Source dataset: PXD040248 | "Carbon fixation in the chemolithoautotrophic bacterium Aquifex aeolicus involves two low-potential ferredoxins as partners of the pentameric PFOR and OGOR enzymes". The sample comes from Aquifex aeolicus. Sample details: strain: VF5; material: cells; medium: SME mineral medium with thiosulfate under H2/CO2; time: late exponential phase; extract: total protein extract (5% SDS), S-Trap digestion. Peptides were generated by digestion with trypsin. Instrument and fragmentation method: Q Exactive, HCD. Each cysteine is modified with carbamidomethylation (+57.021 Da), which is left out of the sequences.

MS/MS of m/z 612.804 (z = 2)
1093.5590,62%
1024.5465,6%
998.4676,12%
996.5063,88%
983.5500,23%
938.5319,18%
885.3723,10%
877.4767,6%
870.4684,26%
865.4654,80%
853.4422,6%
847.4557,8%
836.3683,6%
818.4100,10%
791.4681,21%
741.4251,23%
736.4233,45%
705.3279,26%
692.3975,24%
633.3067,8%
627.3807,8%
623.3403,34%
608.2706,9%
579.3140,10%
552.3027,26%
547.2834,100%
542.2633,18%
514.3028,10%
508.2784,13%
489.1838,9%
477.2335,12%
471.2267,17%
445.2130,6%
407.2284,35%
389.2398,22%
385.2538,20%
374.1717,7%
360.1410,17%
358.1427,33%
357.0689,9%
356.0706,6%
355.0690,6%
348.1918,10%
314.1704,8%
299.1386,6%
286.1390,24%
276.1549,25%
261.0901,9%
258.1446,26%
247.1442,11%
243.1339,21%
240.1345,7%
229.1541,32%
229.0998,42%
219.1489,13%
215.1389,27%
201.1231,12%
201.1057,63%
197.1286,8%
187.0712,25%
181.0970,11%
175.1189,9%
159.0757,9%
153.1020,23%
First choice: MPMELAYIEK
Probability correct: 0.99
Chemical formula: C55H89N11O16S2 | Matched intensity: 59% | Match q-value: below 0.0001 | Source protein: Uncharacterized protein aq_616 (aq_616, O66868) | Protein's organism: Aquifex aeolicus | Precursor neutral mass: 1223.593 Da
Peaks accounted for: a2 at 201.1057 | b2 at 229.0998 | y2-H2O at 258.1446 | internal-ME at 261.0901 | y2 at 276.1549 | internal-ELA at 314.1704 | internal-LAY at 348.1918 | internal-PME at 358.1427 | b3 at 360.1410 | internal-MEL at 374.1717 | y3 at 389.2398 | internal-MELA at 445.2130 | internal-PMEL at 471.2267 | internal-ELAY at 477.2335 | b4 at 489.1838 | internal-PMELA at 542.2633 | y9 2+ at 547.2834 | y4 at 552.3027 | y5 at 623.3403 | internal-PMELAY at 705.3279 | y6 at 736.4233 | b7 at 836.3683 | y7-H2O at 847.4557 | y7 at 865.4654 | y8 at 996.5063 | y9 at 1093.5590
Another precursor seems to contribute: EILENLEPIR, 2+, precursor 613.34. Ions: y1 at 175.1189 | b2 at 243.1339 | y3 at 385.2538 | y5 at 627.3807 | y6 at 741.4251 | y7 at 870.4684 | y8 at 983.5500